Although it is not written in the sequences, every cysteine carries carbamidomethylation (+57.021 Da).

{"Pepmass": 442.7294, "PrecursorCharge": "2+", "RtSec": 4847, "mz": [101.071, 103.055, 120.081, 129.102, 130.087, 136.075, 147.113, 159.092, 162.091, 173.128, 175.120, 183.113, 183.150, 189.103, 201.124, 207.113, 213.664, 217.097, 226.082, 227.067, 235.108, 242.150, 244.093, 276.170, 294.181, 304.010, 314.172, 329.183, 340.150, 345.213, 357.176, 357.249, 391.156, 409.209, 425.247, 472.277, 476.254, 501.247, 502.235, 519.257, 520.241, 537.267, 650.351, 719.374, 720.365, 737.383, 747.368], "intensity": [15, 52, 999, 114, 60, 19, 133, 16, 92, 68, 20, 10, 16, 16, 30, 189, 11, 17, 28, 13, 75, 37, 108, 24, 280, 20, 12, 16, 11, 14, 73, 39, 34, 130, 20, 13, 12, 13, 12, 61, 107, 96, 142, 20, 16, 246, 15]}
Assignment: FSIQDFK
Match confidence: 99%
Could also be: none close
Mods: none
Molecular formula: C42H61N9O12
Mass error: +0.3 ppm
Protein's organism: Helicobacter cinaedi
Precursor neutral mass: 883.444 Da
Peak identities:
| m/z | ion |
|---|---|
| 101.071 | imm(Q) |
| 120.081 | imm(F) |
| 129.102 | y1-H2O |
| 130.087 | y1-NH3 |
| 147.113 | y1 |
| 173.128 | int SI-CO |
| 183.113 | int SI-H2O |
| 201.124 | int SI |
| 207.113 | a2 |
| 217.097 | b2-H2O |
| 235.108 | b2 |
| 242.150 | int IQ |
| 244.093 | int QD |
| 276.170 | y2-H2O |
| 294.181 | y2 |
| 329.183 | int SIQ |
| 357.176 | int IQD |
| 409.209 | y3 |
| 476.254 | b4 |
| 519.257 | y4-H2O |
| 520.241 | y4-NH3 |
| 537.267 | y4 |
| 650.351 | y5 |
| 719.374 | y6-H2O |
| 737.383 | y6 |

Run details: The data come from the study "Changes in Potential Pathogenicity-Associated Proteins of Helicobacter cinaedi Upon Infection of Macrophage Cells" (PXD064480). This sample is of Helicobacter cinaedi CCUG 18818 = ATCC BAA-847 origin. The proteins had been digested by trypsin. Instrument = Q Exactive HF.